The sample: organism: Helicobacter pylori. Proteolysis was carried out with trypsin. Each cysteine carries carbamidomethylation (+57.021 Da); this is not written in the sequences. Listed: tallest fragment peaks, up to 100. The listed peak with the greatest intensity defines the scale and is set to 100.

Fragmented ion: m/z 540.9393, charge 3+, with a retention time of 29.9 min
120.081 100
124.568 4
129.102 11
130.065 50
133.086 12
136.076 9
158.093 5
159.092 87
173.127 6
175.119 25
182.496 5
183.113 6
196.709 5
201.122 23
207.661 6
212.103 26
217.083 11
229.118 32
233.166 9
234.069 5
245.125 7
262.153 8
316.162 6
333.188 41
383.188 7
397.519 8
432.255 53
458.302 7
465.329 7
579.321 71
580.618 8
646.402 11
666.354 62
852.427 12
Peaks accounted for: y1 +R 175.119, y2 +S 262.153, y3 +A 333.188, y4 +V 432.255, y5 +F 579.321, y6 +S 666.354, y7 +W 852.427, b2 +ID 229.118, y1-NH3 158.093, y2-NH3 245.125, y3-NH3 316.162, a2 201.122, internal-PN 212.103, internal-DT 217.083, imm F 120.081, imm W 159.092
ID: IDIDTPNWSFVASR [99%]
Modified residues: none; Precursor mass error: +1.0 ppm; Cleavages seen: 8 of 13; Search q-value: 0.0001; From protein: Ribonucleoside-diphosphate reductase subunit alpha (nrdA, P55982); Taxon: Helicobacter pylori; Measured neutral mass: 1619.796 Da; Order not fixed by the main ion series: I1-D2, I3-N7